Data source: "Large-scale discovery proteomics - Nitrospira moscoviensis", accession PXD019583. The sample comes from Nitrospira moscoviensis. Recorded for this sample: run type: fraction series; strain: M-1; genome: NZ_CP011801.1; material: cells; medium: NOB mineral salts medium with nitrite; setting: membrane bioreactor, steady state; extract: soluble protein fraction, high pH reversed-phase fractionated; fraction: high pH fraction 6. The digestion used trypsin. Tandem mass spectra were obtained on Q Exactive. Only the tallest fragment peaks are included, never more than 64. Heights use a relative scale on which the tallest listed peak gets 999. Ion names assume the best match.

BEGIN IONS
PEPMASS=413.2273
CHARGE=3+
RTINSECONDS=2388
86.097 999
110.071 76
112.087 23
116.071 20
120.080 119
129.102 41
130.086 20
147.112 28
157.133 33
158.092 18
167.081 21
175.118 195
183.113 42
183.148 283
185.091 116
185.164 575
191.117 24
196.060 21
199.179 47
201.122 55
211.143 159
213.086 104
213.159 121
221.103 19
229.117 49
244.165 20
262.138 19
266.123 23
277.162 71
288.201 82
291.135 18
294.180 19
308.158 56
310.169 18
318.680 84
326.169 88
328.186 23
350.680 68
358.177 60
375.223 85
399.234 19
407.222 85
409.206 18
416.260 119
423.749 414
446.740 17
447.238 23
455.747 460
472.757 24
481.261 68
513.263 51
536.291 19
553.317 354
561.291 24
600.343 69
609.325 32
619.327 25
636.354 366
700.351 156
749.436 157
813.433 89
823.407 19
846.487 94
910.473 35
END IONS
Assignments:
86.097  imm L/I
110.071  imm H
112.087  imm R-17
158.092  y1-17
175.118  y1
183.148  int. PL-28
185.091  int. DP-28
185.164  a2
201.122  int. LD-28
211.143  int. PL
213.086  int. DP
213.159  b2
229.117  int. LD
266.123  int. HQ
277.162  y4^2+
288.201  y2
318.680  y5-64^2+
326.169  int. LDP
328.186  b3
350.680  y5^2+
358.177  int. PLM(ox)
375.223  y6-64^2+
399.234  y3-17
407.222  y6^2+
416.260  y3
423.749  y7-64^2+
447.238  y7-17^2+
455.747  y7^2+
481.261  y8-64^2+
513.263  y8^2+
536.291  y4-17
553.317  y4
561.291  y9-17^2+
636.354  y5-64
700.351  y5
749.436  y6-64
813.433  y6
846.487  y7-64
First choice: VLDPLM(ox)HQLR, very high, 99%
Theoretical neutral mass: 1236.6649 Da; Precursor error: -3.9 ppm; Explained intensity: 88%; Bonds covered: 8 of 9; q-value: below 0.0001; Taxon: Nitrospira moscoviensis; Order not shown by the fragments: V1-L2